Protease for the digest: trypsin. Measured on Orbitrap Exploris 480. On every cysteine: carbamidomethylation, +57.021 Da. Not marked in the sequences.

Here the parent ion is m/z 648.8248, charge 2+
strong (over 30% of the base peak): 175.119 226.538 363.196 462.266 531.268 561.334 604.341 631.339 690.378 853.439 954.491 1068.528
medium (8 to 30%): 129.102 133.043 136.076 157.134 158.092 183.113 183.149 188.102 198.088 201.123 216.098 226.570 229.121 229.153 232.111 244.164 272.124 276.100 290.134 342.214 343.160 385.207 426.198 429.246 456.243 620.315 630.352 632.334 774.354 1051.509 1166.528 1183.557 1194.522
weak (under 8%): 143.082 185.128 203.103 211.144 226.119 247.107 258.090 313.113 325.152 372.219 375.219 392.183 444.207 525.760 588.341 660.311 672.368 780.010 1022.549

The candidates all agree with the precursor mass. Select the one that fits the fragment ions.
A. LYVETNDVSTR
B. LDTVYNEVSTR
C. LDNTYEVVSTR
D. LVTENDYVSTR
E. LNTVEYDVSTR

C = LDNTYEVVSTR.

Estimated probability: 99%
What each peak is:
136.076 → imm Y
158.092 → y1-NH3
175.119 → y1
188.102 → internal NT-CO
198.088 → internal NT-H2O
201.123 → a2
216.098 → internal NT
229.121 → b2
325.152 → b3-H2O
343.160 → b3
363.196 → y3
392.183 → internal YEV
426.198 → b4-H2O
444.207 → b4
462.266 → y4
525.760 → y9-H2O^2
561.334 → y5
672.368 → y6-H2O
690.378 → y6
853.439 → y7
954.491 → y8
1051.509 → y9-NH3
1068.528 → y9
1166.528 → y10-NH3
1183.557 → y10